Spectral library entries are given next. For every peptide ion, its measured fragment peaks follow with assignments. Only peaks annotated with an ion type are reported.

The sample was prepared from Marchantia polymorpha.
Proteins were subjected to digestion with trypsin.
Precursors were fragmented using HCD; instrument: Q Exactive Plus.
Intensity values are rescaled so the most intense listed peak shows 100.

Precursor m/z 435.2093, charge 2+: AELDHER
mz:102.055 ab:26 (imm(E))
mz:110.071 ab:10 (imm(H))
mz:112.087 ab:4 (imm(R-NH3))
mz:173.092 ab:100 (a2)
mz:175.119 ab:36 (y1)
mz:201.087 ab:79 (b2)
mz:229.118 ab:3 (LD internal)
mz:253.093 ab:4 (DH internal)
mz:278.627 ab:14 (y4++)
mz:304.161 ab:17 (y2)
mz:326.164 ab:7 (y5-H2O++)
mz:335.169 ab:47 (y5++)
mz:366.177 ab:4 (LDH internal)
mz:390.685 ab:54 (y6-H2O++)
mz:399.690 ab:19 (y6++)
mz:424.193 ab:4 (y3-NH3)
mz:441.220 ab:82 (y3)
mz:538.240 ab:3 (y4-H2O)
mz:539.219 ab:5 (y4-NH3)
mz:556.247 ab:71 (y4)
mz:651.320 ab:6 (y5-H2O)
mz:652.304 ab:7 (y5-NH3)
mz:669.331 ab:99 (y5)
mz:780.362 ab:4 (y6-H2O)
mz:798.373 ab:13 (y6)
ID confidence: very high